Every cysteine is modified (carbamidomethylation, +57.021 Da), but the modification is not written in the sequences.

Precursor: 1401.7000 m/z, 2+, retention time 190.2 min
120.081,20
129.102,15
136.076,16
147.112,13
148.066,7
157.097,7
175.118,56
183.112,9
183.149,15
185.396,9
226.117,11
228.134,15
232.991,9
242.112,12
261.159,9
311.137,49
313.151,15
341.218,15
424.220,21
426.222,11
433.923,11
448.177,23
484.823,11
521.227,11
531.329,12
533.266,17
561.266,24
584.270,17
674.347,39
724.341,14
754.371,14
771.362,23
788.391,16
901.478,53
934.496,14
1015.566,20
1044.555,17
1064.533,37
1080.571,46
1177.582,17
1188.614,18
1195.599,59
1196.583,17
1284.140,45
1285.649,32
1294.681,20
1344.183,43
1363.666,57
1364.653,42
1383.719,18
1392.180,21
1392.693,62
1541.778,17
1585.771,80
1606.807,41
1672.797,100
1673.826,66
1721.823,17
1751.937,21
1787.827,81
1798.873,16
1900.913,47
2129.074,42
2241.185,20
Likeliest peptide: DGAGFLINLIDSPGHVDFSSEVTAALR via the M+1 peak
How sure: 90%
Formula: C124H193N33O41
Explained intensity: 57%
Backbone bonds with an ion: 13 of 26
From protein: Elongation factor 2 (EEF2, P13639)
Position in protein: 94-120
Organism: Homo sapiens
Neutral mass: 2801.385 Da (M+1 peak)
Residues whose order the peaks leave open: D1-F5, P13-H15, F18-V22, T23-L26
Ions assigned: 175.118 y1; 531.329 y5; 1080.571 y10; 1195.599 y11; 1294.681 y12; 1585.771 y15; 1672.797 y16; 1787.827 y17; 1900.913 y18; 1064.533 y20^2; 2241.185 y21; 448.177 b5; 561.266 b6; 674.347 b7; 788.391 b8; 901.478 b9; 754.371 b15^2; 1606.807 b16; 1721.823 b17; 1177.582 y11-H2O; 771.362 b8-NH3; 533.266 a6; 1392.180 prec-H2O^2; 1392.693 prec-NH3^2; 228.134 internal IN; 242.112 internal SPG; 261.159 internal FL; 341.218 internal LIN; 120.081 imm. F

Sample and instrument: The sample was prepared from Homo sapiens. Proteins were cut into peptides with trypsin. Fragmentation method: HCD.